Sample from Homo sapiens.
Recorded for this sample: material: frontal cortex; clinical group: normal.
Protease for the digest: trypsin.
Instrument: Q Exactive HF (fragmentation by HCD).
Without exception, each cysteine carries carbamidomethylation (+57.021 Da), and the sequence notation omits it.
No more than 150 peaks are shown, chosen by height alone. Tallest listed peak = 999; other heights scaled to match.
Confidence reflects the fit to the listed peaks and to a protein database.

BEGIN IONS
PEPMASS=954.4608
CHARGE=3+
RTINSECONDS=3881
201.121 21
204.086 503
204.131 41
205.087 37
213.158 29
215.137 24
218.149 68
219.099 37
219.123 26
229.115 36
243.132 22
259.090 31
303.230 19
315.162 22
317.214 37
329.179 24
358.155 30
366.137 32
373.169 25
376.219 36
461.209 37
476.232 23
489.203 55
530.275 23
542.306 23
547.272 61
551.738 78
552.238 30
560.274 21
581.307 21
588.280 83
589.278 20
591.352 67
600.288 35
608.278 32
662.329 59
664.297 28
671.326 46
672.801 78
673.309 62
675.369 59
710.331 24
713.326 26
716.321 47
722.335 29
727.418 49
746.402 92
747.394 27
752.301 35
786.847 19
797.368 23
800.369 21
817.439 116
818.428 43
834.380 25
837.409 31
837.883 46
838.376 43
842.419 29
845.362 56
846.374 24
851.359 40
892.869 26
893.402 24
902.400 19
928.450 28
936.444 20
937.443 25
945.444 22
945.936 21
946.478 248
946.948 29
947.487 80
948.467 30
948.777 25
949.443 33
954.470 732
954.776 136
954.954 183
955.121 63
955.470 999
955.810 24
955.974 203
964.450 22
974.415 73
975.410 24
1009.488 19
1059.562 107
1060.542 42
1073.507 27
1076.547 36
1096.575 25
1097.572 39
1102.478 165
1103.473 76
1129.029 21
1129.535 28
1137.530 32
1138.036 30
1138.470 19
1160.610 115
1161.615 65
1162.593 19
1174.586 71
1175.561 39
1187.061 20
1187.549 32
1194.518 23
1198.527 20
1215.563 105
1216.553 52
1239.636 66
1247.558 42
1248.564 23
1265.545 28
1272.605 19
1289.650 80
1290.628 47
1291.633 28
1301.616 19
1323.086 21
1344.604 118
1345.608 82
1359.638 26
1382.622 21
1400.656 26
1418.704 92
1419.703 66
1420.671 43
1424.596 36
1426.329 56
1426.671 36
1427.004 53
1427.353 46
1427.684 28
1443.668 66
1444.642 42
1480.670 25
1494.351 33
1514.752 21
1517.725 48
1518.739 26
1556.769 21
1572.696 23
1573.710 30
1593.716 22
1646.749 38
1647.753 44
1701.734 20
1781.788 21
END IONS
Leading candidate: YTSHVQEEQIEVEETIEAAKAEEAK 99%
Mods: none; Monoisotopic mass: 2860.3614 Da; Mass error: -0.3 ppm; Matched intensity: 37%; Source protein: Neurofilament light polypeptide (NEFL, P07196); Neutral mass: 2860.361 Da; Peptide ends: one end was not made by the enzyme; Order not shown by the fragments: Y1-S3, A24-K25
What each peak is: 201.121 is y2-NH3, 215.137 is int TI, 218.149 is y2, 229.115 is int EV, 243.132 is int IE, 259.090 is int EE, 329.179 is y3-H2O, 461.209 is a4, 476.232 is y4, 489.203 is b4, 530.275 is y10^2, 547.272 is y5, 551.738 is b9^2, 552.238 is b9^2 iso1, 588.280 is b5, 608.278 is b10^2, 664.297 is b11-NH3^2, 672.801 is b11^2, 675.369 is y6, 713.326 is b12-H2O^2, 716.321 is b6, 722.335 is b12^2, 746.402 is y7, 786.847 is b13^2, 817.439 is y8, 837.409 is y22^3, 845.362 is b7, 893.402 is b15-NH3^2, 928.450 is y9-H2O, 946.478 is y9, 947.487 is y9 iso1, 948.467 is prec-H2O^3, 948.777 is prec-NH3^3, 949.443 is b16-H2O^2, 974.415 is b8, 975.410 is b8 iso1, 1059.562 is y10, 1073.507 is y19^2, 1102.478 is b9, 1103.473 is b9 iso1, 1137.530 is y20^2, 1138.036 is y20^2 iso1, 1160.610 is y11, 1161.615 is y11 iso1, 1187.061 is y21^2, 1198.527 is b10-NH3, 1215.563 is b10, 1272.605 is y12-NH3, 1289.650 is y12, 1290.628 is y23-NH3^2, 1344.604 is b11, 1345.608 is b11 iso1, 1400.656 is y13-H2O, 1418.704 is y13, 1419.703 is y13 iso1, 1443.668 is b12, 1572.696 is b13, 1573.710 is b13 iso1, 1701.734 is b14